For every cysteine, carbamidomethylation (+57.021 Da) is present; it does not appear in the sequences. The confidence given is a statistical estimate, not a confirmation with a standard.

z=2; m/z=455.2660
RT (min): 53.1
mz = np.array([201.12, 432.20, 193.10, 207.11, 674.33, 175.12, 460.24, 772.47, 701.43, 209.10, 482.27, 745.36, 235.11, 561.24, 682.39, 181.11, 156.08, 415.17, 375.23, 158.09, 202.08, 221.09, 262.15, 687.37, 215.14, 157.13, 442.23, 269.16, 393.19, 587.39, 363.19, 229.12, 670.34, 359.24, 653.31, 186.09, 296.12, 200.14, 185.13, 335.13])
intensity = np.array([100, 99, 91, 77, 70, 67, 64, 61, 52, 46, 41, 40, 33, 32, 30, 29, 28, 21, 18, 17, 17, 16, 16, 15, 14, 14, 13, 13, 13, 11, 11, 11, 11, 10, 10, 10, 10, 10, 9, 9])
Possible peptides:
1. HANVLSIR | almost certain
Monoisotopic mass: 908.5192 Da | Error: -1.9 ppm | Bond coverage: 5 of 7 | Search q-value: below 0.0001 | Organism: Ruegeria pomeroyi | Stretches of unproven order: V4-L5, S6-I7
Labelled peaks: 158.09: y1-NH3; 175.12: y1; 181.11: a2; 209.10: b2; 375.23: y3; 587.39: y5; 701.43: y6; 772.47: y7
Another precursor seems to contribute: YALEPCR [z=2] - 235.11: b2; 432.20: y3; 561.24: y4; 674.33: y5; 745.36: y6

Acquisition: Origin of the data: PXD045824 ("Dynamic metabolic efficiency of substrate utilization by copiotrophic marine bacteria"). Species listed for the study: Alteromonas macleodii and Ruegeria pomeroyi DSS-3. The sample: strain: DSS-3; material: cells; medium: acetate. Cleavage enzyme: trypsin. Measurements were performed with Orbitrap Fusion as the instrument.